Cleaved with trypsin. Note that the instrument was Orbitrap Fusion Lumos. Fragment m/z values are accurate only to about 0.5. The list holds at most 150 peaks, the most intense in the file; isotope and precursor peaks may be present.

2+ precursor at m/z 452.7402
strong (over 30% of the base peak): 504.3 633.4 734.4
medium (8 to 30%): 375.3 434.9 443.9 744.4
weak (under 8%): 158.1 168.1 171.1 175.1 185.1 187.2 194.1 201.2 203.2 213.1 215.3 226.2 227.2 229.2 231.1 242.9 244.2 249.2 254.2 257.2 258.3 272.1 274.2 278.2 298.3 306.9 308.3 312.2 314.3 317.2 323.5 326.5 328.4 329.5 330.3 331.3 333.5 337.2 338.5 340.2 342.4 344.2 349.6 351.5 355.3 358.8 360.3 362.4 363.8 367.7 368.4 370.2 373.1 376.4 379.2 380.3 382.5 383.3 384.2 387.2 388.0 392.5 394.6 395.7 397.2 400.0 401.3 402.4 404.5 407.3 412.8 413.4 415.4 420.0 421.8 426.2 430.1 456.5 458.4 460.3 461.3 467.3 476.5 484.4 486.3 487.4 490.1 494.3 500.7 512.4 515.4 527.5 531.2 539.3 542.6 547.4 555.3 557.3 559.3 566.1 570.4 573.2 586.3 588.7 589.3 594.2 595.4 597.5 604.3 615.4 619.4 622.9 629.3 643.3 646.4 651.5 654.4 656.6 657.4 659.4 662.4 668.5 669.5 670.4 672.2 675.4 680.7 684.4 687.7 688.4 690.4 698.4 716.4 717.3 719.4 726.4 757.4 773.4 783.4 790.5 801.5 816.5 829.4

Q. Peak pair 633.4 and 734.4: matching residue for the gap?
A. Gap 101.0: threonine (T), residue mass 101.0.

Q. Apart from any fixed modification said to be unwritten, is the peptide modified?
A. None to report.

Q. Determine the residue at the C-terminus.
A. R, that is, arginine.

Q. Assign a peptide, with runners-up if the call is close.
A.
1) GLTEETVR (confidence 0.99)

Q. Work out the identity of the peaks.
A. 171.1 is b2 | 175.1 is y1 | 254.2 is b3-18 | 272.1 is b3 | 274.2 is y2 | 367.7 is y6^2+ | 375.3 is y3 | 376.4 is y3 isotope | 383.3 is b4-18 | 384.2 is b4-18 isotope | 401.3 is b4 | 402.4 is b4 isotope | 443.9 is p-18^2+ | 486.3 is y4-18 | 487.4 is y4-18 isotope | 504.3 is y4 | 615.4 is y5-18 | 633.4 is y5 | 716.4 is y6-18 | 717.3 is y6-18 isotope | 734.4 is y6

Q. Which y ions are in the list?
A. y1, y2, y3, y4, y5 and y6.

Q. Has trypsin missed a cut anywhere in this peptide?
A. It has none.

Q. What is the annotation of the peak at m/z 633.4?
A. m/z 633.4 represents y5, namely the last 5 residues (EETVR), charge 1+.

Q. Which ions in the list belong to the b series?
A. b2, b3 and b4.